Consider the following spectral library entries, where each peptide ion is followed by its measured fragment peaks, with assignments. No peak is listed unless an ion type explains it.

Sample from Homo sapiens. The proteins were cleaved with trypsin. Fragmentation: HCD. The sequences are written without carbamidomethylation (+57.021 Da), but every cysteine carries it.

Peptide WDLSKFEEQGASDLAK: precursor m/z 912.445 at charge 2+
    120.081=229 imm F
    129.103=940 y1-H2O
    130.087=206 y1-NH3
    147.113=490 y1
    159.092=300 imm W
    201.124=155 y2-NH3
    216.135=285 int SK
    218.151=427 y2
    302.114=862 b2
    331.235=353 y3
    415.199=294 b3
    446.262=95 y4
    474.235=97 a4
    484.219=156 b4-H2O
    502.232=203 b4
    533.294=202 y5
    661.352=360 y7
    661.833=177 y12²⁺
    705.350=270 y13²⁺
    747.329=96 b13²⁺
    759.381=117 b6-H2O
    761.893=428 y14²⁺
    772.385=94 y8-NH3
    777.395=169 b6
    789.409=212 y8
    819.407=225 y15²⁺
    903.440=183 p-H2O²⁺
    903.938=371 p-NH3²⁺
    906.435=166 b7
    918.456=328 y9
    1035.484=138 b8
    1047.497=405 y10
    1194.566=999 y11
    1322.662=243 y12
    1409.692=257 y13
    1493.665=148 b13
P(correct): 99%